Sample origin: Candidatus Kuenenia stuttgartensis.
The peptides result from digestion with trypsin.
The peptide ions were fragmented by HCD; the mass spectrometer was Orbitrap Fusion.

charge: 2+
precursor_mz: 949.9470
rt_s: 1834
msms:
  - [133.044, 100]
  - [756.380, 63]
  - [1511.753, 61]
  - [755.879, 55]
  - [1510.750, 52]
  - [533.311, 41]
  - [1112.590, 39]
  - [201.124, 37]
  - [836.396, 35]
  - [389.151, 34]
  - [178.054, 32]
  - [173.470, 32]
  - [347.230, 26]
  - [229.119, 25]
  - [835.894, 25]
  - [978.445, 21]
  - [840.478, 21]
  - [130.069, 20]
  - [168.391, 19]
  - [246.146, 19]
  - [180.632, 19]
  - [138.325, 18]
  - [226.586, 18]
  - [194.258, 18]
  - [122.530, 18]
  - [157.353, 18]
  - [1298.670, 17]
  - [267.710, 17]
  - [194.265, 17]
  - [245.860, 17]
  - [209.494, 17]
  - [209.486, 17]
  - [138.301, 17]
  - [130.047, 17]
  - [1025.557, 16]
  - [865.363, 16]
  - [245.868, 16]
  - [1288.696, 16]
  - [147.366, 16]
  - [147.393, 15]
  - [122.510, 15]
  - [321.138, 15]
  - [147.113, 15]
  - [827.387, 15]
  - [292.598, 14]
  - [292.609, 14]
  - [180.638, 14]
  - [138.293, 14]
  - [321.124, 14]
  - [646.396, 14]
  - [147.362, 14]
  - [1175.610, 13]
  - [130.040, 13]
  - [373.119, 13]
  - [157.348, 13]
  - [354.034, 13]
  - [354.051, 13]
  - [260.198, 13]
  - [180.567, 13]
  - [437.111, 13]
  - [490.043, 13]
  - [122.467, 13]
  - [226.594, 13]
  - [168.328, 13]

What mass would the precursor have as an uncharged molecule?
(m/z − 1.00728) × 2 = 1897.879 Da.

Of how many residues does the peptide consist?
The peptide has 15 residues.

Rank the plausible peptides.
DLC(+57.02)PDWSGQH(+57.02)IWSLK
Probability: 90%

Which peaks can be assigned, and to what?
133.044 (immonium C(cam)) | 147.113 (y1) | 201.124 (a2) | 229.119 (b2) | 260.198 (y2) | 347.230 (y3) | 373.119 (int C(+57.02)PD) | 389.151 (b3) | 533.311 (y4) | 646.396 (y5) | 755.879 (y12++) | 756.380 (y12++ isotope) | 827.387 (y13-NH3++) | 835.894 (y13++) | 836.396 (y13++ isotope) | 840.478 (y6) | 1025.557 (y8) | 1112.590 (y9) | 1298.670 (y10) | 1510.750 (y12) | 1511.753 (y12 isotope)

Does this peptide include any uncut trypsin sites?
No missed sites.

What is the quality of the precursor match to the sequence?
m/z (calc) = 949.9463; error = +0.7 ppm.

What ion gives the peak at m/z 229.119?
At m/z 229.119 the ion is b2, which denotes the first 2 residues (DL), charge 1+.